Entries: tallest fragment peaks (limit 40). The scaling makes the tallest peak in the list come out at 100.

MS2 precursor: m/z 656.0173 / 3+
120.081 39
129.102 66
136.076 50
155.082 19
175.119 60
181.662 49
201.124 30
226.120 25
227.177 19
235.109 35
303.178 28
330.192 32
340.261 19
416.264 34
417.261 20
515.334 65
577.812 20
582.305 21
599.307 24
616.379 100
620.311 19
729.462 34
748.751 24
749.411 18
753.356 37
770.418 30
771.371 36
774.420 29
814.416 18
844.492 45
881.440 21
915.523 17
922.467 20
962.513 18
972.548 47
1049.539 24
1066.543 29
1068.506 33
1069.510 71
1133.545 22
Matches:
1) IDGTHQTLQGADLTVIGAR (confidence 99%)
Modified residues: none
Precursor mass error: +1.1 ppm
Share of listed intensity explained: 37%
Bond coverage: 10 of 18
Protein: Cell surface glycolipoprotein MPT83 (mpt83, P9WNF3)
Position in protein: 168-186
Organism: Mycobacterium tuberculosis
Observed mass: 1965.030 Da
Annotated peaks: 175.119: y(1) | 201.124: a(2) | 303.178: y(3) | 416.264: y(4) | 515.334: y(5) | 616.379: y(6) | 729.462: y(7) | 753.356: b(7) | 844.492: y(8) | 915.523: y(9) | 972.548: y(10)

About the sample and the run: The origin of the sample is Mycobacterium tuberculosis H37Rv. For digestion, trypsin was used. Instrument for these spectra: Orbitrap Eclipse.